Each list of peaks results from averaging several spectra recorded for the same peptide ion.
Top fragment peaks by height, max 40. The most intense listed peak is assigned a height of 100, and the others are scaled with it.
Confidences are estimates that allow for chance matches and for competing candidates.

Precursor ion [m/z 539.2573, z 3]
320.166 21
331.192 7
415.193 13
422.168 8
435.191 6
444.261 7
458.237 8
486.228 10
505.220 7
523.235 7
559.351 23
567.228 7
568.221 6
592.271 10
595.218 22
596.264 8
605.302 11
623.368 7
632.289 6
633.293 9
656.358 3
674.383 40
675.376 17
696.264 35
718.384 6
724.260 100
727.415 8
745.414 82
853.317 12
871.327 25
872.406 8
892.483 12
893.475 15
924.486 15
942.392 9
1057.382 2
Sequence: YRDC[+57.0215]EFADLWLK
Conf.: 0.99
PTMs: carbamidomethylation on C4
Elemental formula: C74H106N18O21S
Monoisotopic mass: 1614.7501 Da
Share of listed intensity explained: 73%
Peak identities:
320.166 21 b2
331.192 7 none
415.193 13 DLW internal
422.168 8 none
435.191 6 b3
444.261 7 none
458.237 8 none
486.228 10 ADLW internal
505.220 7 none
523.235 7 none
559.351 23 y4
567.228 7 a4
568.221 6 none
592.271 10 none
595.218 22 b4
596.264 8 none
605.302 11 none
623.368 7 none
632.289 6 none
633.293 9 none
656.358 3 y5-H2O
674.383 40 y5
675.376 17 y5 13C
696.264 35 a5
718.384 6 none
724.260 100 b5
727.415 8 none
745.414 82 y6
853.317 12 b6-H2O
871.327 25 b6
872.406 8 none
892.483 12 y7
893.475 15 none
924.486 15 none
942.392 9 none
1057.382 2 b8

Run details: This one is from Zea mays. Fragmented by CID.